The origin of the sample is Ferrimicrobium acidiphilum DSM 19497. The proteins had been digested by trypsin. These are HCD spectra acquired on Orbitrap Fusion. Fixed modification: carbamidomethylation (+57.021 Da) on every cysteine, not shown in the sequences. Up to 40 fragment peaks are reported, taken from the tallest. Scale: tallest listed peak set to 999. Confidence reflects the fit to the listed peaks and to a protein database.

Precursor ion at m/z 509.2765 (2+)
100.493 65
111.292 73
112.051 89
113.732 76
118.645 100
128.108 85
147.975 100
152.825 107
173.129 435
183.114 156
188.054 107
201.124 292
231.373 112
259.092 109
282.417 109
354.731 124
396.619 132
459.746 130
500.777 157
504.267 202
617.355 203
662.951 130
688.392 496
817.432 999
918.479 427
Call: VTEAIEEVK 99%
PTMs: none
Formula: C44H76N10O17
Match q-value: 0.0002
Protein: Fumarate reductase iron-sulfur subunit (sdhB, A0A0D8FTF3)
Residues: 232-240
Protein's organism: Ferrimicrobium acidiphilum
Neutral mass: 1016.538 Da
What each peak is:
| m/z | ion |
|---|---|
| 817.432 | y7 |
| 688.392 | y6 |
| 173.129 | a2 |
| 918.479 | y8 |
| 201.124 | b2 |
| 617.355 | y5 |
| 504.267 | y4 |
| 183.114 | b2-18 |
| 459.746 | y8(2+) |
| 259.092 | internal-EE |